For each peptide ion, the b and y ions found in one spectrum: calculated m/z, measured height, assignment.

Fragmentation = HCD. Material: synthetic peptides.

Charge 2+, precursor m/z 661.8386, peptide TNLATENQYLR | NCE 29
175.1190	11	y1+
216.0979	100	b2+
288.2030	7	y2+
329.1819	40	b3+
400.2191	9	b4+
451.2664	9	y3+
462.2327	2	y7++
501.2667	2	b5+
554.2933	3	y9++
579.3250	6	y4+
693.3679	20	y5+
822.4105	28	y6+
923.4581	85	y7+
994.4952	75	y8+
1107.5793	30	y9+

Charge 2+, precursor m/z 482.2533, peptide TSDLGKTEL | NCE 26
132.1019	26	y1+
189.0870	83	b2+
261.1445	2	y2+
304.1139	66	b3+
330.7000	2	y6++
362.1922	6	y3+
388.2134	3	y7++
416.7060	8	b8++
417.1980	13	b4+
431.7295	5	y8++
474.2195	3	b5+
490.2871	9	y4+
547.3086	93	y5+
602.3144	5	b6+
660.3926	46	y6+
703.3621	6	b7+
775.4196	100	y7+
832.4047	20	b8+
862.4517	25	y8+

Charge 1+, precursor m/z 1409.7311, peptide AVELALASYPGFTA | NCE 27
300.1554	7	b3+
338.1711	3	y3+
413.2395	15	b4+
484.2766	44	b5+
492.2453	100	y5+
597.3607	43	b6+
655.3086	36	y6+
668.3978	37	b7+
755.4298	17	b8+
813.3777	3	y8+
918.4931	5	b9+

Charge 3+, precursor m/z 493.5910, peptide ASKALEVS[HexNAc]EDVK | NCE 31
147.1128	33	y1+
159.0764	8	b2+
246.1812	85	y2+
287.1714	23	b3+
358.2085	63	b4+
361.2082	14	y3+
471.2926	24	b5+
490.2508	9	y4+
600.3351	22	b6+
699.4036	14	b7+
989.5150	100	b8+

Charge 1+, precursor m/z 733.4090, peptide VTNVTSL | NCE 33
201.1234	22	b2+
219.1339	7	y2+
315.1663	100	b3+
320.1816	9	y3+
414.2347	23	b4+
419.2500	1	y4+
515.2824	12	b5+
602.3144	2	b6+

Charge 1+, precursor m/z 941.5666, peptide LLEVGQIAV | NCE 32
118.0863	2	y1+
189.1234	4	y2+
227.1754	64	b2+
302.2074	6	y3+
356.2180	100	b3+
430.2660	4	y4+
455.2864	33	b4+
487.2875	4	y5+
512.3079	14	b5+
586.3559	6	y6+
640.3665	67	b6+
753.4505	26	b7+
824.4876	5	b8+